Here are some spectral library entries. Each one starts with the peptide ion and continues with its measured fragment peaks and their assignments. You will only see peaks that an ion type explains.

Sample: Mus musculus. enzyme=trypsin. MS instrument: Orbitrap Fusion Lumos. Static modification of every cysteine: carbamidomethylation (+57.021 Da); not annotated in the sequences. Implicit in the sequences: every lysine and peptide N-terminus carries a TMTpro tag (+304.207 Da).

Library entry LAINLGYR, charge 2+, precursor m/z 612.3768
112.088	10 R-NH3 immonium
136.076	25 Y immonium
158.093	22 y1-NH3
175.120	100 y1
305.216	14 intact tag
321.158	12 y2-NH3
378.178	11 y3-NH3
390.304	10 a1
395.206	8 y3
489.339	26 b2
508.291	8 y4
602.424	18 b3
605.305	12 y5-NH3
622.336	9 y5
716.467	33 b4
735.421	8 y6
886.575	9 b6
Estimated probability: 99%

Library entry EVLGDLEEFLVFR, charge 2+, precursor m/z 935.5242
120.081	45 F immonium
158.093	8 y1-NH3
175.119	45 y1
305.165	12 y2-NH3
305.216	14 intact tag
406.267	10 a1
434.257	46 b1
533.329	29 b2
646.414	19 b3
681.412	41 y5
810.451	30 y6
818.461	49 b5
931.551	16 b6
1052.583	100 y8
1060.585	23 b7
1189.634	25 b8
1224.635	21 y10
1337.714	21 y11
1436.794	28 y12
Estimated probability: 99%

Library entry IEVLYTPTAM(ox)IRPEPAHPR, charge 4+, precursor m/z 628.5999
102.056	6 E immonium
110.072	43 H immonium
136.076	100 Y immonium
175.120	15 y1
237.126	5 int YT-CO
255.147	11 y2-NH3
265.120	6 int YT
272.173	13 y2
305.215	15 intact tag
390.308	10 a1
418.300	18 b1
536.805	5 y9²⁺
547.344	71 b2
577.323	21 y5
613.846	9 y11-CH4SO²⁺
618.417	13 a3
645.849	5 y11²⁺
646.415	80 b3
664.367	14 y12-CH4SO²⁺
696.369	8 y12²⁺
712.893	67 y13-CH4SO²⁺
744.895	20 y13²⁺
745.393	23 y13²⁺ isotope
759.498	55 b4
795.419	8 y14²⁺
867.954	5 y15-H2O²⁺
922.555	5 b5
Estimated probability: 99%